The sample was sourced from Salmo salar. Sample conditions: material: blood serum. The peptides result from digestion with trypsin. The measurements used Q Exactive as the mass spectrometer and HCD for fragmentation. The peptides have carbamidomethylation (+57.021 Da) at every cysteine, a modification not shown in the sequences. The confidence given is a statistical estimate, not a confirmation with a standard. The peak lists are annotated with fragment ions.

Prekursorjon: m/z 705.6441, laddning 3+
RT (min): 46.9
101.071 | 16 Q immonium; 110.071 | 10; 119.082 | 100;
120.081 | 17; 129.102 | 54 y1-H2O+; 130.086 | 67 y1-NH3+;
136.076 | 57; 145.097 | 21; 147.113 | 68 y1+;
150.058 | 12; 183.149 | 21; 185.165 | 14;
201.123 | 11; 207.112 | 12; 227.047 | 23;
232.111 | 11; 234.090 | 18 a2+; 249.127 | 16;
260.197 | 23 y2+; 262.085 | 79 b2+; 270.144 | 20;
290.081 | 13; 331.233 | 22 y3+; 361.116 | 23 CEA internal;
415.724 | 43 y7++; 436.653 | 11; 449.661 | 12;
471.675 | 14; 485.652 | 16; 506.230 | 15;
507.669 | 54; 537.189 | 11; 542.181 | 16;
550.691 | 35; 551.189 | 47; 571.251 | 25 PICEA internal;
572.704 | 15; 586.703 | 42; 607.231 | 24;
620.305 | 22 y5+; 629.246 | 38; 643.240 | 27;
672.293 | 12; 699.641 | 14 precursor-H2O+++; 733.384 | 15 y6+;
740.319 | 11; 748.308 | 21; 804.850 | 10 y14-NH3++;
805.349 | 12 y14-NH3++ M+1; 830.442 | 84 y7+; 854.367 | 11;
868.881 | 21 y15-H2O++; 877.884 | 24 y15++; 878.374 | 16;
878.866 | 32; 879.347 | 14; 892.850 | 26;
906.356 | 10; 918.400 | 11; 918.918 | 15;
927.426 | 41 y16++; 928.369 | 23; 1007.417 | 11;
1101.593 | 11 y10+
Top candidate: TCVEQGWDSALPICEALK with a calcium ion in place of two protons (+37.947 Da); the site is not settled
Assignment confidence: highly likely
Measured neutral mass: 2113.910 Da